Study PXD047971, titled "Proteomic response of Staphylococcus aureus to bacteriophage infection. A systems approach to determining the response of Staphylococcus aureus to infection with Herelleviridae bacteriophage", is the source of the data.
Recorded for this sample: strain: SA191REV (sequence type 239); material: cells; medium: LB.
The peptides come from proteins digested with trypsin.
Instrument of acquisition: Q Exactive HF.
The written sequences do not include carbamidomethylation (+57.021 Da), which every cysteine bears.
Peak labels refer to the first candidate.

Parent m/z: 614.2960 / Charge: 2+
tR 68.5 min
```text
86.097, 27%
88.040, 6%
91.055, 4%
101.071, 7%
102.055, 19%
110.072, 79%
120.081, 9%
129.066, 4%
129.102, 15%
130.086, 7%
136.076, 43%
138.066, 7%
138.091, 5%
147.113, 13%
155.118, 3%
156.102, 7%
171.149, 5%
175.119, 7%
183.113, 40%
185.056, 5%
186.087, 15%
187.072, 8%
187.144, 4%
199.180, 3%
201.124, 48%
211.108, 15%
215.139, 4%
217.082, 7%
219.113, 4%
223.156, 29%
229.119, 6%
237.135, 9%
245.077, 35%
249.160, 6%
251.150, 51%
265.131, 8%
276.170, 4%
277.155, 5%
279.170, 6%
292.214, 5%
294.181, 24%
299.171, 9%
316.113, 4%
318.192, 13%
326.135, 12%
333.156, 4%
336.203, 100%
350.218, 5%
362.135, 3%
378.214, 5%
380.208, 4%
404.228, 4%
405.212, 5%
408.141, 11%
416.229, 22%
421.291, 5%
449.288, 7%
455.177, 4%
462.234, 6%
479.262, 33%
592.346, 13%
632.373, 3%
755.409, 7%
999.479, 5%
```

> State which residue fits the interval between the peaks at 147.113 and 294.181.
Gap of 147.068 observed, consistent with residue mass 147.068 for phenylalanine (F).

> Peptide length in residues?
Its length is 10 residues.

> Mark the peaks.
86.10: immonium L/I
88.04: immonium D
101.07: immonium Q
102.06: a1
120.08: immonium F
129.10: y1-H2O
130.09: y1-NH3
136.08: immonium Y
147.11: y1
201.12: a2
211.11: b2-H2O
229.12: b2
276.17: y2-H2O
277.16: y2-NH3
294.18: y2
299.17: internal-IGQ
326.14: b3-H2O
333.16: internal-GQF
404.23: y3-H2O
405.21: y3-NH3
408.14: internal-DEY
455.18: b4-H2O
462.23: y4-NH3
479.26: y4
592.35: y5
755.41: y6
999.48: y8

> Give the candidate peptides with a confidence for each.
EVDEYIGQFK (confidence 99%)

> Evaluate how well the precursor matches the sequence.
The theoretical value, m/z 614.2982, yields a relative error of -3.6 ppm.

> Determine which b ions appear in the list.
b2.

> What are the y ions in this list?
y1, y2, y4, y5, y6 and y8.

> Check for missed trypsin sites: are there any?
It has none.